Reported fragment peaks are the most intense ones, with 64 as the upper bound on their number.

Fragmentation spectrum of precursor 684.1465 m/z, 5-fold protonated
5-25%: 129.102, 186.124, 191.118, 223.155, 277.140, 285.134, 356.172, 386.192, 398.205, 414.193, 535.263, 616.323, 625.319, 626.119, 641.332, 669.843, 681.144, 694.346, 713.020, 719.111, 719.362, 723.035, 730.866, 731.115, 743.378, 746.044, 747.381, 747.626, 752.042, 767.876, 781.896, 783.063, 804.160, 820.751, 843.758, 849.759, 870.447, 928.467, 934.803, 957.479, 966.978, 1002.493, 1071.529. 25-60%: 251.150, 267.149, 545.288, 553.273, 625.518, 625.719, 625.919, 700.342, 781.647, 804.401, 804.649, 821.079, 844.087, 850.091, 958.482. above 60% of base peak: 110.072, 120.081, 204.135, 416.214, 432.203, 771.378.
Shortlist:
1. FFHLAFEEEFGRVKGHFGPINSVAFHPDGK - 0.90
Formula: C162H226N42O41; Monoisotopic mass: 3415.6891 Da; Explained intensity: 70%; Cleavages seen: 15 of 29; Protein: Eukaryotic translation initiation factor 3 subunit I (EIF3I, Q13347); Taxon: Homo sapiens
Annotated peaks: immonium H at 110.07; immonium F at 120.08; y1-H2O at 129.10; y2-H2O at 186.12; y2 at 204.14; int(HL-CO) at 223.16; int(HL) at 251.15; a2 at 267.15; y5(2+) at 277.14; int(FH) at 285.13; int(AFH) at 356.17; y7(2+) at 386.19; y4-H2O at 398.21; b3-H2O at 414.19; y4 at 416.21; b3 at 432.20; y5-H2O at 535.26; b4 at 545.29; y5 at 553.27; b5 at 616.32; y28(5+) at 625.32; y28(5+)+i at 625.52; y28(5+)+2i at 625.72; y28(5+)+3i at 625.92; y12(2+) at 641.33; y13(2+) at 669.84; y6 at 700.34; y14(2+) at 743.38; y7 at 771.38; b21(3+) at 820.75; b21(3+)+i at 821.08; b22(3+) at 849.76; b22(3+)+i at 850.09; y8 at 870.45; y9 at 957.48; y10 at 1071.53

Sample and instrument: The sample was taken from Homo sapiens. Digestion protease: trypsin. Fragmentation method: HCD.